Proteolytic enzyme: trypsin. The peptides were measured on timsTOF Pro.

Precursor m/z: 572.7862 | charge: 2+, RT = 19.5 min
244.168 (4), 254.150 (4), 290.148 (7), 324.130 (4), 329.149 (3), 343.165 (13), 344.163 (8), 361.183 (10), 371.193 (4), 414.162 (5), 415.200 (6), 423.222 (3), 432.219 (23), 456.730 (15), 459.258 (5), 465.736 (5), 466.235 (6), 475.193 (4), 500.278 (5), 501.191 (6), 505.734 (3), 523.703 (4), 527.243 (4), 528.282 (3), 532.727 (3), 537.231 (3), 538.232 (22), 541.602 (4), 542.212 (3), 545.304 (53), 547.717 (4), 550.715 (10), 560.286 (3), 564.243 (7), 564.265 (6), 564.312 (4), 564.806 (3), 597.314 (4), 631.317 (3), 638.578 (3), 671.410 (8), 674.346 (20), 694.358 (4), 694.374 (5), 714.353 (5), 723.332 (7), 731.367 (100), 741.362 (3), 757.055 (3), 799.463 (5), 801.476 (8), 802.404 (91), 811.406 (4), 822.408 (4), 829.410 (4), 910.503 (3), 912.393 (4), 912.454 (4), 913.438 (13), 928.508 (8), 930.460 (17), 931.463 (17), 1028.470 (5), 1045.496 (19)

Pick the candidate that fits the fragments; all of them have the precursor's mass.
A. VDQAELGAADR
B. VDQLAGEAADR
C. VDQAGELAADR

The peptide is VDQAGELAADR (C).

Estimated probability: 0.99
Peak assignments: 731.367 y7; 802.404 y8; 545.304 y5; 432.219 y4; 674.346 y6; 1045.496 y10; 930.460 y9; 931.463 y9+i; 456.730 y9-H2O(2+); 343.165 b3; 913.438 y9-NH3; 361.183 y3; 290.148 y2; 564.265 precursor-NH3(2+); 1028.470 y10-NH3; 465.736 y9(2+); 912.454 y9-H2O; 371.193 int AGEL; 528.282 y5-NH3